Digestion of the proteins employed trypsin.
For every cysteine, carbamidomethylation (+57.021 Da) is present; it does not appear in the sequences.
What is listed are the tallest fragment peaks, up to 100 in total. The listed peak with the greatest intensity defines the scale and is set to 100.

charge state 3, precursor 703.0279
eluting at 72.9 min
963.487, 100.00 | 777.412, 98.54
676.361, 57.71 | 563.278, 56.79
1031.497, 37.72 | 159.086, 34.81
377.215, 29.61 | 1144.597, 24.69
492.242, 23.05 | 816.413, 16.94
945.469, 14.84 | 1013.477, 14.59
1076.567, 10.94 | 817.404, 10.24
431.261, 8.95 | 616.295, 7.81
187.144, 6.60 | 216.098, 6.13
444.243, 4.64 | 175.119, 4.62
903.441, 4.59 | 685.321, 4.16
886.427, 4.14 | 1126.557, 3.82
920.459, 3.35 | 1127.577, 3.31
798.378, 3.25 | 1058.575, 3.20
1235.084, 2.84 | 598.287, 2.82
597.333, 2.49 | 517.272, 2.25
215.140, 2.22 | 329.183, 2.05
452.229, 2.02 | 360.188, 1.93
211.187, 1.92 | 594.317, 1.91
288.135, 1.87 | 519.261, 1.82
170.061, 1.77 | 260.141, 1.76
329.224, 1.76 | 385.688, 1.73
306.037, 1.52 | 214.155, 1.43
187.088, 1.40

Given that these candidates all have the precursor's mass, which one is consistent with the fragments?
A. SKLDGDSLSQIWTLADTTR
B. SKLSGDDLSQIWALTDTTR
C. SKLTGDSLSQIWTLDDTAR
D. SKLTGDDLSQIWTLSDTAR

Candidate A: SKLDGDSLSQIWTLADTTR. Matched b and y ions: 16 for A, 12 for B, 2 for C and 2 for D.

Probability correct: 0.99
Matched peaks:
- 175.12: y1
- 377.22: y3
- 492.24: y4
- 563.28: y5
- 676.36: y6
- 777.41: y7
- 963.49: y8
- 1076.57: y9
- 329.22: b3
- 444.24: b4
- 616.30: b6
- 816.41: b8
- 903.44: b9
- 452.23: b9^2
- 1031.50: b10
- 1144.60: b11
- 360.19: y3-NH3
- 945.47: y8-H2O
- 1058.58: y9-H2O
- 594.32: y10-NH3^2
- 598.29: b6-H2O
- 685.32: b7-H2O
- 886.43: b9-NH3
- 1013.48: b10-H2O
- 1126.56: b11-H2O
- 1127.58: b11-NH3
- 187.14: int TL-CO
- 215.14: int TL
- 216.10: int SQ
- 260.14: int WT-CO
- 288.14: int WT
- 329.18: int LSQ